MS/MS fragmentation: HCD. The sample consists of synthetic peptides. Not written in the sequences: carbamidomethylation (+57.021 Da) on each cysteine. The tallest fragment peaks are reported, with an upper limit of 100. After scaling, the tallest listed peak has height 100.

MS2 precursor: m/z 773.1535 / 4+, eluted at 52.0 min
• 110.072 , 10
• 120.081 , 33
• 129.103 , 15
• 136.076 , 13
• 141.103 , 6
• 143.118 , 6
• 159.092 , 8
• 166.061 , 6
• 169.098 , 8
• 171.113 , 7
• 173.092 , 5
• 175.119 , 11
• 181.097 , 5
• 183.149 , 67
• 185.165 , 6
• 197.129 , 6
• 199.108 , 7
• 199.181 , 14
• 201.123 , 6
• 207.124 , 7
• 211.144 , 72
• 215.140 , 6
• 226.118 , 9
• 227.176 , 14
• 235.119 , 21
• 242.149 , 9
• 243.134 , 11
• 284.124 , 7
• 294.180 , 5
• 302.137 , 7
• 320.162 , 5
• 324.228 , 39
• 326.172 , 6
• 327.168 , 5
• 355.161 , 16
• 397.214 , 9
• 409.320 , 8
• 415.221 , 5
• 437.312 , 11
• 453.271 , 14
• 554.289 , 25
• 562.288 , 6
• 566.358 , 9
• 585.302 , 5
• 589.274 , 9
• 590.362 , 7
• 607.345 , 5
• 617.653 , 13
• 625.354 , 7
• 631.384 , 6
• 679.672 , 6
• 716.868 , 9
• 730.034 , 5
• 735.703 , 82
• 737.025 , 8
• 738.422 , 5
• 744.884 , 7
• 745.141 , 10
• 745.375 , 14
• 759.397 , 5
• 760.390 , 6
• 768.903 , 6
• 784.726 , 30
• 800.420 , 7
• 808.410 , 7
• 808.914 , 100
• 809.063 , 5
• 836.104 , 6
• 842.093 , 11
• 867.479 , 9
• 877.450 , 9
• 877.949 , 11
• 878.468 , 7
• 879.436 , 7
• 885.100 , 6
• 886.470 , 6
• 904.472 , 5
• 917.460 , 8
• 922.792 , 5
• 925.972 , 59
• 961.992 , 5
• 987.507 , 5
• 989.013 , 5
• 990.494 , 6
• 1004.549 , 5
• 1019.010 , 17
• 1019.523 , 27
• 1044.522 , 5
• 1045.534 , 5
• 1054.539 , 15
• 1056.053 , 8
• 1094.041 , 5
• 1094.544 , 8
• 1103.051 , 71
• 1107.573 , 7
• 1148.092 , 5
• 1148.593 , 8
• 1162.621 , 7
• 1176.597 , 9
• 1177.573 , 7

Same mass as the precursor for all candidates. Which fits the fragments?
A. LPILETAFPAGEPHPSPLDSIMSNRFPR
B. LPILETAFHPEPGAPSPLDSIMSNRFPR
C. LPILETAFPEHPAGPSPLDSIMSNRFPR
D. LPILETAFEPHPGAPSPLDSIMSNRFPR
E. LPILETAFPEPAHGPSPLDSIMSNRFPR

A, that is, LPILETAFPAGEPHPSPLDSIMSNRFPR. b and y ions with a match: 27 for A, 19 for B, 20 for C, 19 for D and 20 for E.

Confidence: 99%
Interpreted peaks:
110.072 → immonium H
120.081 → immonium F
141.103 → internal-PA-CO
169.098 → internal-PA
173.092 → internal-TA
175.119 → y1
183.149 → a2
199.181 → internal-IL-CO
201.123 → internal-SI
207.124 → internal-PH-CO
211.144 → b2
215.140 → internal-LE-CO
226.118 → internal-PAG
227.176 → internal-IL
235.119 → internal-PH
243.134 → internal-LE
284.124 → internal-GEP
302.137 → internal-ETA
320.162 → internal-TAF
324.228 → b3
326.172 → internal-PLD
355.161 → internal-PAGE
409.320 → a4
415.221 → internal-LETA
437.312 → b4
453.271 → internal-PILE
554.289 → y9^2
566.358 → b5
585.302 → y15^3
589.274 → internal-PAGEPH
617.653 → y16^3
625.354 → internal-PILETA
679.672 → y18^3
716.868 → y12^2
735.703 → y20^3
744.884 → y27^4
745.141 → y27^4 isotope
759.397 → y6-NH3
760.390 → y13^2
768.903 → p-NH3^4
784.726 → y21^3
808.410 → y22^3
808.914 → y14^2
842.093 → y23^3
877.450 → y15^2
877.949 → b17^2
885.100 → y24^3
917.460 → y16-NH3^2
922.792 → y25^3
925.972 → y16^2
990.494 → y17^2
1019.010 → y18^2
1045.534 → y19-H2O^2
1054.539 → y19^2
1094.041 → y20-H2O^2
1094.544 → y20-NH3^2
1103.051 → y20^2
1107.573 → y9
1148.593 → b22-H2O^2
1176.597 → y21^2